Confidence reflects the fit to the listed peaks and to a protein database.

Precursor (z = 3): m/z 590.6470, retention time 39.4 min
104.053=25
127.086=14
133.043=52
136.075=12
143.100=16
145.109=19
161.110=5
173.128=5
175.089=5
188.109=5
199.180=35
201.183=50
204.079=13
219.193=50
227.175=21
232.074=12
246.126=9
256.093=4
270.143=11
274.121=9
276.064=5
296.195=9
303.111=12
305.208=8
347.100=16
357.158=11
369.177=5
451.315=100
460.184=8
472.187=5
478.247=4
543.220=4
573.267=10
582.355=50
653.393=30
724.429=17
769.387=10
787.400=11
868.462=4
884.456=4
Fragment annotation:
104.053 → imm M
133.043 → imm C(cam)
199.180 → a(2)
204.079 → int(C(cam)A-CO)
227.175 → b(2)
232.074 → int(C(cam)A)
246.126 → int(C(cam)I-CO)
274.121 → int(C(cam)I)
276.064 → int(DC(cam))
303.111 → int(C(cam)AA)
347.100 → int(ADC(cam))
451.315 → y(1)
460.184 → int(LADC(cam))
573.267 → b(5)
582.355 → y(2)
653.393 → y(3)
724.429 → y(4)
769.387 → b(7)-H2O
787.400 → b(7)
868.462 → b(8)-H2O
884.456 → y(5)
Assignment: LLADC(cam)ITVC(cam)AAMK(itraq8)
ID confidence: secure
Also possible: none
Molecular formula: C68[13C]7H132N19[15N]O22S3
Monoisotopic mass: 1768.9192 Da
Error: -0.0 ppm
Explained intensity: 65%
Bond coverage: 8 of 12
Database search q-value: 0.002
From protein: Beta globin (Q8JH87)
Location: 105-117

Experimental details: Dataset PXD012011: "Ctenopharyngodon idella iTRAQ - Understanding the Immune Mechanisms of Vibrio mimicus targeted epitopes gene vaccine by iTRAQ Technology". The sample was prepared from Ctenopharyngodon idella. Enzymatic digestion was performed using trypsin. The instrument used was Q Exactive.